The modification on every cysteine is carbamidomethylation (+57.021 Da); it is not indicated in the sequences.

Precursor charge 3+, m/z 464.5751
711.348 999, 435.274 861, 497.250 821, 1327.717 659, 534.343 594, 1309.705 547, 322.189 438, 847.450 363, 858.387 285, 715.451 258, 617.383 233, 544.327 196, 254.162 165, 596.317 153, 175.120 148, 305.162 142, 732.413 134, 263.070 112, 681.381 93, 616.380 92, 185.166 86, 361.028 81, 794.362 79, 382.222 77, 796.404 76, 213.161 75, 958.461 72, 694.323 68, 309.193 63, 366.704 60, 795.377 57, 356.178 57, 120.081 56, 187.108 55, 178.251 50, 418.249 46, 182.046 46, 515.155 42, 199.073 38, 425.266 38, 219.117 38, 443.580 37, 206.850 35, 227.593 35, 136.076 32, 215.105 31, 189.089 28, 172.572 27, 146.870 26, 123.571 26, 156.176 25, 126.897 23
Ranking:
1) RPQDVDM[Oxidation]VIFR [99%]
Chemical formula: C60H98N18O18S; Calculated mass: 1390.7027 Da; Share of listed intensity explained: 65%; Bond coverage: 9 of 10; Precursor neutral mass: 1390.703 Da; Residues whose order the peaks leave open: R1-P2
Interpreted peaks: 711.348 b6 | 435.274 y3 | 497.250 b4 | 534.343 y4 | 322.189 y2 | 858.387 b7 | 617.383 y5-CH4SO | 254.162 b2 | 596.317 b5 | 175.120 y1 | 305.162 y2-NH3 | 732.413 y6-CH4SO | 263.070 internal DM[Oxidation] | 681.381 y5 | 185.166 internal VI-CO | 382.222 b3 | 796.404 y6 | 213.161 internal VI | 694.323 b6-NH3 | 356.178 b6^2 | 120.081 imm(F) | 187.108 internal DV-CO | 418.249 y3-NH3 | 215.105 internal DV

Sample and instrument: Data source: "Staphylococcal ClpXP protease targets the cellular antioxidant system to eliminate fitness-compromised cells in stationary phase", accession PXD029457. Sample: Staphylococcus aureus. The protease here was trypsin. Data acquired on Orbitrap Fusion Lumos.